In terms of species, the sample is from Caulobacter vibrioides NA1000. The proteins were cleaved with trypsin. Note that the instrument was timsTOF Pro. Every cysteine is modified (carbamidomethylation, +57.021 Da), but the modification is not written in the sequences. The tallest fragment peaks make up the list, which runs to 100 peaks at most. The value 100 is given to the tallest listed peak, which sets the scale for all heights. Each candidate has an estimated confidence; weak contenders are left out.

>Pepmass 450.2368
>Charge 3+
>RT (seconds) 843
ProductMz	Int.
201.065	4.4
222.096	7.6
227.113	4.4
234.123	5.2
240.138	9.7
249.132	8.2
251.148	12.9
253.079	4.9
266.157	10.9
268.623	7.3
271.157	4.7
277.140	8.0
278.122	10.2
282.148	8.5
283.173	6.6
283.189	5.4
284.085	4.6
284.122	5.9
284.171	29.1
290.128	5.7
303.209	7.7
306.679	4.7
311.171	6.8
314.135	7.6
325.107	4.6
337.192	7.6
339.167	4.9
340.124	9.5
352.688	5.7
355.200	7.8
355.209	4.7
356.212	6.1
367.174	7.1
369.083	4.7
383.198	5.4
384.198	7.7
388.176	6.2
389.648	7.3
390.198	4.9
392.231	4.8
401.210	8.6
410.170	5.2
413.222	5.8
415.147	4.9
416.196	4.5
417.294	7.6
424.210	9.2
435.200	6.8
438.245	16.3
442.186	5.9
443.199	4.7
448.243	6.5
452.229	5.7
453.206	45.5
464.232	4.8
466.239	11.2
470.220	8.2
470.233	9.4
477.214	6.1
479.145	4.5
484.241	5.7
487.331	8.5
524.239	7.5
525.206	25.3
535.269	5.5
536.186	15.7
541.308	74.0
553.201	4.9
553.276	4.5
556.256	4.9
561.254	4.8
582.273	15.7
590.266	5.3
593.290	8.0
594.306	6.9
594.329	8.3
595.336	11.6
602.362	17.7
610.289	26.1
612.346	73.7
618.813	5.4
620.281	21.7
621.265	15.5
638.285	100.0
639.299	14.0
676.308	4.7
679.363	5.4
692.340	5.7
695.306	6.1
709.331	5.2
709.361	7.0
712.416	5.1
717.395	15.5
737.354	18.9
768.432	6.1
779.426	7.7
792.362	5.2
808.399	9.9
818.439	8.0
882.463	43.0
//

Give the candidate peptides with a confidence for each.
LHSDQGVAVSAHK, very strong, 99%

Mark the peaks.
251.15 -> b_2+, 271.16 -> y_5++, 284.17 -> y_2+, 306.68 -> y_6++, 340.12 -> internal-HSD, 355.21 -> y_3+, 356.21 -> y_7++, 435.20 -> b_4-H2O+, 453.21 -> b_4+, 541.31 -> y_5+, 593.29 -> b_12-NH3++, 594.33 -> y_6-H2O+, 610.29 -> a_6+, 612.35 -> y_6+, 620.28 -> b_6-H2O+, 621.27 -> b_6-NH3+, 638.29 -> b_6+, 709.36 -> a_7+, 737.35 -> b_7+, 768.43 -> y_8+, 808.40 -> b_8+